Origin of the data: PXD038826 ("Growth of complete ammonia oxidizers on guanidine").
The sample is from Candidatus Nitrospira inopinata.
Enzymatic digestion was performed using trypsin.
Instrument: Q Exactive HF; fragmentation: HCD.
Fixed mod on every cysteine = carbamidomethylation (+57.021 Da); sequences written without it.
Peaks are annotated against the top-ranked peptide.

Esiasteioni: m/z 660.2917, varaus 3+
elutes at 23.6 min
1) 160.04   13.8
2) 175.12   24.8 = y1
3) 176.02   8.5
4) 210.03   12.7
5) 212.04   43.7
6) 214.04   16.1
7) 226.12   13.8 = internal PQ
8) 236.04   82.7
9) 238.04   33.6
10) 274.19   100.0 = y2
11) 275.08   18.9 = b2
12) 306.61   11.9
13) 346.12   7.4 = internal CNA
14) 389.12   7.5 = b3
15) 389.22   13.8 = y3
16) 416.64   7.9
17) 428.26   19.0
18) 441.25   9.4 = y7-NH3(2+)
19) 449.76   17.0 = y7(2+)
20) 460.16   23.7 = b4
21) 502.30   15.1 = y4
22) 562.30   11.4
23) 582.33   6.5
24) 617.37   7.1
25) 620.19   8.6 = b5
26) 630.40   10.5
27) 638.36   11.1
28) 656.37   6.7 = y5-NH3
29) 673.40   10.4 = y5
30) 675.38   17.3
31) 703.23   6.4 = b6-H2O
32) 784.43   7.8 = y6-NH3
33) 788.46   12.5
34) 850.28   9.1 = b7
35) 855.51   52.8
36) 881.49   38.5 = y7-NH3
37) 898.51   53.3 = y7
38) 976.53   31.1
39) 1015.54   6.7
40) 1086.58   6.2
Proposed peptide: NCNACTEACPQK(+43.01)IDVR - high, 90%
Elemental formula: C76H127N27O29S3
Theoretical neutral mass: 1977.8455 Da
Mass error: +3.9 ppm
Intensity explained: 48%
Cleavages seen: 11 of 15
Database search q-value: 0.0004
Species: Candidatus Nitrospira
Observed mass: 1977.853 Da